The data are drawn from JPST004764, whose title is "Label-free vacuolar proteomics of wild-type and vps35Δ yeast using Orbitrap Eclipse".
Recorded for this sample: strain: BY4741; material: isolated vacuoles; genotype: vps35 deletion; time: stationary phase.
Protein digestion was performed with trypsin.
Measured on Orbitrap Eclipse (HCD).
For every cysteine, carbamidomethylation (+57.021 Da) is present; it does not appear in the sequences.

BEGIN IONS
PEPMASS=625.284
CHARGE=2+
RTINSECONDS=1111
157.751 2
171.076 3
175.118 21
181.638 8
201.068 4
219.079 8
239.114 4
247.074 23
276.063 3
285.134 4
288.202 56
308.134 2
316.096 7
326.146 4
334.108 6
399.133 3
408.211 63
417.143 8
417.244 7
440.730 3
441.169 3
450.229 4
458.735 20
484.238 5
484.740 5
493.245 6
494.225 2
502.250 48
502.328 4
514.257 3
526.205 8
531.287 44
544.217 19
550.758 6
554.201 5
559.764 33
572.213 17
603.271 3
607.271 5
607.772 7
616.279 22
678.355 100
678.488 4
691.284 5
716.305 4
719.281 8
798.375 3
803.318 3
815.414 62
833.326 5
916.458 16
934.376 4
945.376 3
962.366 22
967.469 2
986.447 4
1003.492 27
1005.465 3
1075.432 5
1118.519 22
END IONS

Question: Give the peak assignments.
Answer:
175.118 y1 +R
288.202 y2 +I
417.244 y3 +E
531.287 y4 +N
678.355 y5 +F
815.414 y6 +H
408.211 y6^2
916.458 y7 +T
458.735 y7^2
1003.492 y8 +S
502.250 y8^2
1118.519 y9 +D
559.764 y9^2
247.074 b2 +MD
334.108 b3 +S
572.213 b5 +TH
719.281 b6 +F
833.326 b7 +N
962.366 b8 +E
514.257 y4-NH3
493.245 y8-H2O^2
550.758 y9-H2O^2
316.096 b3-H2O
417.143 b4-H2O
554.201 b5-H2O
219.079 a2
544.217 a5
691.284 a6
934.376 a8
616.279 parent-H2O^2
239.114 int(TH)
285.134 int(HF)
308.134 int(STH-H2O)
326.146 int(STH)
441.169 int(DSTH)

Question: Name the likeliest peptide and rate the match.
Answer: MDSTHFNEIR (very high)

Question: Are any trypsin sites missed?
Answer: Zero missed sites.

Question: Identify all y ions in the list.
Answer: y1, y2, y3, y4, y5, y6, y7, y8 and y9.

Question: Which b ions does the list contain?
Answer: b2, b3, b5, b6, b7 and b8.

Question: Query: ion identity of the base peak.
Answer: m/z 678.355 = y5; the last 5 residues (FNEIR), charge 1+.